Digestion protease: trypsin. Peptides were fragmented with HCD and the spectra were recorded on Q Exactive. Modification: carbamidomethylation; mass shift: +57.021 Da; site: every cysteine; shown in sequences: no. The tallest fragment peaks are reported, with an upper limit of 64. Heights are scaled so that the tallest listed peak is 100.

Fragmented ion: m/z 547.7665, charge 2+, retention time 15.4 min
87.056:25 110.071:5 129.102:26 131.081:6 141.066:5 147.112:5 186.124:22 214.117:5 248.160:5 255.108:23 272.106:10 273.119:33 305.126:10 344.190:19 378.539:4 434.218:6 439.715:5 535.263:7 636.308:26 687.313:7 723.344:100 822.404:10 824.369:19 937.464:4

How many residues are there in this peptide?
Number of residues: 10.

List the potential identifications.
GTNVSTTVCR (0.99)

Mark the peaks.
723.344 = y6+; 273.119 = b3+; 636.308 = y5+; 87.056 = Imm-N; 255.108 = b3-H2O+; 186.124 = int NV-CO; 822.404 = y7+; 535.263 = y4+; 434.218 = y3+; 131.081 = a2+; 214.117 = int NV; 141.066 = b2-H2O+

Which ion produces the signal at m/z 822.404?
You are looking at y7+ at m/z 822.404, which corresponds to the last 7 residues (VSTTVCR), charge 1+.

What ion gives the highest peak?
For m/z 723.344, the assignment is y6+: the last 6 residues (STTVCR), charge 1+.

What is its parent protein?
Fumarylacetoacetase (PSYICH_LOCUS9502, A0A9P0GG31), residues 284 to 293.